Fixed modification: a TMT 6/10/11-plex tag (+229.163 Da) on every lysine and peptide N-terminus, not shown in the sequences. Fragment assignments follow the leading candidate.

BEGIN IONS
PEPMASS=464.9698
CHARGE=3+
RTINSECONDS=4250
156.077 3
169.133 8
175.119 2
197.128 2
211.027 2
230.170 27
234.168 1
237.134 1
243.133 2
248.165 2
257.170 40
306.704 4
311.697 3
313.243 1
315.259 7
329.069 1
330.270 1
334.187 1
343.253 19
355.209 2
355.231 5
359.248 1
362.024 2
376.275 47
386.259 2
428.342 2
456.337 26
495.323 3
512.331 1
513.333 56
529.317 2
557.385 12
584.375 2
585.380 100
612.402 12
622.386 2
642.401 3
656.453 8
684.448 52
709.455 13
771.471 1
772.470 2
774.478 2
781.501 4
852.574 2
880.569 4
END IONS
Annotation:
| m/z | ion |
|---|---|
| 169.133 | int(VP-CO) |
| 197.128 | int(VP) |
| 230.170 | whole tag |
| 237.134 | int(VH) |
| 243.133 | int(LE) |
| 257.170 | y2^2 |
| 306.704 | y3^2 |
| 315.259 | a1 |
| 334.187 | int(PVH) |
| 343.253 | b1 |
| 355.231 | y4^2 |
| 359.248 | y1-NH3 |
| 376.275 | y1 |
| 428.342 | a2 |
| 456.337 | b2 |
| 495.323 | y2-H2O |
| 513.333 | y2 |
| 557.385 | a3 |
| 585.380 | b3 |
| 612.402 | y3 |
| 656.453 | a4 |
| 684.448 | b4 |
| 709.455 | y4 |
| 781.501 | b5 |
| 852.574 | a6 |
| 880.569 | b6 |
Suggested sequence: ILEVPVHK
P(correct): 99%
Alternatives: none
Mods: only the fixed ones; Formula: C60[13C]8H115N13[15N]2O15; Precursor error: -2.2 ppm; Bond coverage: 7 of 7; Observed mass: 1391.888 Da; Stretches of unproven order: none

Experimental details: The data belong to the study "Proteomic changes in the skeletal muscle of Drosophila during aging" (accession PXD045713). Sample source (organism): Drosophila melanogaster. Recorded for this sample: run type: fraction series; strain: w1118; material: thorax (skeletal muscle), male; mixed conditions: age 1 week and 8 weeks; fraction: 3. Protease for the digest: trypsin. The instrument in this experiment was Orbitrap Fusion; ions were fragmented by HCD.